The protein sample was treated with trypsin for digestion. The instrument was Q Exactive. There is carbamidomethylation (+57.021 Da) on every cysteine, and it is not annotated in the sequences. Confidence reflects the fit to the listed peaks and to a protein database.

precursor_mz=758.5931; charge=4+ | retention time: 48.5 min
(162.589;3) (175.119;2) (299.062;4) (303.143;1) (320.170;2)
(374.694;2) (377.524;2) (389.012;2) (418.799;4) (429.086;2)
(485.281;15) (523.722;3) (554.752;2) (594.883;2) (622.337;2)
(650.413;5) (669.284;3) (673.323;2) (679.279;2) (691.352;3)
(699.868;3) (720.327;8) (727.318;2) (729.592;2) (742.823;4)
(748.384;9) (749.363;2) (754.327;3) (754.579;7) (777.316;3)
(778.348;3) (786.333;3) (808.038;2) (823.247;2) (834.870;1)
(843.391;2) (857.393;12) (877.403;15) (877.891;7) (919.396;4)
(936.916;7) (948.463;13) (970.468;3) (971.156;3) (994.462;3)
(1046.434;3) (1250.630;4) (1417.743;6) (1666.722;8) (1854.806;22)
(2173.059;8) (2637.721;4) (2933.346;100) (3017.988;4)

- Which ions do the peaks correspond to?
  y1 +R at 175.12, y4 +PNV at 485.28, y5 +H at 622.34, y9 at 1046.43, y9++ at 523.72, b2 +YR at 320.17, b6 at 720.33, b7 +H at 857.39, b8 +H at 994.46, b9++ +N at 554.75, b11++ +DN at 669.28, b12++ +F at 742.82, b13++ +S at 786.33, b16++ +LST at 936.92, y6-H3PO4 at 691.35, y7-H3PO4 at 748.38, y7-H3PO4++ at 374.69, y9-H3PO4 at 948.46, y18-H3PO4++ at 970.47, b2-NH3 at 303.14, b13-H2O++ at 777.32, b14-H2O at 1666.72, b15-H2O++ at 877.40, b15-NH3++ at 877.89, b16-H2O at 1854.81, prec-NH3++++ at 754.33, prec-NH3++++ 13C at 754.58

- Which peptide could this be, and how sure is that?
  YRPSSEHHNDNFSLSTIAEGS[+79.9663]HPNVR 99%